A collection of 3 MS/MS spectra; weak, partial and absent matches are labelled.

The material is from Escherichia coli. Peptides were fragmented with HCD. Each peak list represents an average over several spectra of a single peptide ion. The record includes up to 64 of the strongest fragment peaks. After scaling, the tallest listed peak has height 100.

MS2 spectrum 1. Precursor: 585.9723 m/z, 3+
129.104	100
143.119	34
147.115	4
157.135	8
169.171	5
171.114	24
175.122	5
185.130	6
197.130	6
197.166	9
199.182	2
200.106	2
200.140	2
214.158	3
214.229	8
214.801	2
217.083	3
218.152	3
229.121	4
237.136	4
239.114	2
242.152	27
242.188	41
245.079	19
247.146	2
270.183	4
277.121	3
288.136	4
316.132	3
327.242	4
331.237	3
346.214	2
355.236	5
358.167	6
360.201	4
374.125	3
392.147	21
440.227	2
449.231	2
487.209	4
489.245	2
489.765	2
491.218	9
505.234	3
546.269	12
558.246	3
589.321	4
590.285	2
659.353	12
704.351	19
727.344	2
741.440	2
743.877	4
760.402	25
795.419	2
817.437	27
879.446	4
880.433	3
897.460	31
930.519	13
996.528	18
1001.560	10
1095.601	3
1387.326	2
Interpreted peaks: a1 = 129.104; internal LG-CO = 143.119; internal LG = 171.114; y1 = 175.122; internal DE-CO = 217.083; internal LD = 229.121; internal VH = 237.136; internal HT = 239.114; a2 = 242.188; internal DE = 245.079; internal FV = 247.146; b2 = 270.183; internal EF = 277.121; internal FVV = 346.214; internal LDE = 358.167; y3 = 360.201; internal DEF = 392.147; y8-H2O++ = 440.227; y8++ = 449.231; y4 = 489.245; b8-H2O++ = 489.765; internal DEFV = 491.218; internal LDEF = 505.234; y5 = 546.269; y6 = 659.353; y13++ = 743.877; b6 = 760.402; y8-H2O = 879.446; y8-NH3 = 880.433; y8 = 897.460; b8 = 996.528; y10 = 1095.601
Plausible peptides:
* (cam)-VLDEFVVHTLGENAR - confident, 99%

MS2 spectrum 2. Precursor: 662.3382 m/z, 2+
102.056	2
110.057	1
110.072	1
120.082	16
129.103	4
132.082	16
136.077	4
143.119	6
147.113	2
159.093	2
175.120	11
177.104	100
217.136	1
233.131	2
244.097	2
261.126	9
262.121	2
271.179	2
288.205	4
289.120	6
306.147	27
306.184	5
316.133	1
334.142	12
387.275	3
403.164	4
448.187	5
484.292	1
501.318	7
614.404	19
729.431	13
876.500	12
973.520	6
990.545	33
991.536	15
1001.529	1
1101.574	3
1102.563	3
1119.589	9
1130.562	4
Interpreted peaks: E immonium = 102.056; F immonium = 120.082; y1 = 175.120; a1 = 177.104; internal EN = 244.097; internal NF = 262.121; y2-NH3 = 271.179; y2 = 288.205; a2 = 306.147; b2-H2O = 316.133; b2 = 334.142; y3 = 387.275; b3 = 448.187; y4-NH3 = 484.292; y4 = 501.318; y5 = 614.404; y6 = 729.431; y7 = 876.500; y8-NH3 = 973.520; y8 = 990.545; y8 isotope = 991.536; y9-H2O = 1101.574; y9-NH3 = 1102.563; y9 = 1119.589
Plausible peptides:
* (cam)-FENFDINVLR - confident, 99%

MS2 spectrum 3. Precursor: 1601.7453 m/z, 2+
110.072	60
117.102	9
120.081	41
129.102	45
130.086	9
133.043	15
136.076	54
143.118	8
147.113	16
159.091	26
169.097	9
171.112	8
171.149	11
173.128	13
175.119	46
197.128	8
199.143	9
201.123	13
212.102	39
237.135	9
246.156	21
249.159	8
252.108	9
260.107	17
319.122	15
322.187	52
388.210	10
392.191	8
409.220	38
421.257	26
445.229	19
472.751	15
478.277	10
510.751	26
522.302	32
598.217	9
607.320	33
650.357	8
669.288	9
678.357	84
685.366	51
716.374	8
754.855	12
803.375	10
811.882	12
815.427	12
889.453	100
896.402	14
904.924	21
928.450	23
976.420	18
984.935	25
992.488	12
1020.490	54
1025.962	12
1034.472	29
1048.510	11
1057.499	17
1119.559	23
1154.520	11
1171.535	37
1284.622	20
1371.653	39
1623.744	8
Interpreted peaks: H immonium = 110.072; C(cam) immonium = 133.043; Y immonium = 136.076; W immonium = 159.091; internal AP = 169.097; internal VV-CO = 171.149; internal SI-CO = 173.128; y1 = 175.119; internal VV = 199.143; internal SI = 201.123; internal PN = 212.102; internal HV = 237.135; y2 = 246.156; internal GGH = 252.108; internal VC(cam) = 260.107; b3 = 322.187; y3-NH3 = 392.191; y3 = 409.220; b4 = 421.257; b5 = 478.277; y4 = 522.302; b6 = 607.320; a7 = 650.357; b7 = 678.357; y5 = 685.366; y14-NH3++ = 803.375; y14++ = 811.882; b9 = 889.453; y7 = 928.450; a10 = 992.488; b10 = 1020.490; y8 = 1057.499; b11 = 1119.559; y9-NH3 = 1154.520; y9 = 1171.535; y10 = 1284.622; y11 = 1371.653
Plausible peptides:
* ALHVGEAPNMVVC(cam)W(ox)GGHSINENEYLYAR - leaning, 75%
* ALHVGEAPNM(ox)VVC(cam)WGGHSINENEYLYAR - doubtful, 15%
* ALHVGEAPNMVVC(cam)WGGH(ox)SINENEYLYAR - doubtful, 10%
The site of the modification is ambiguous.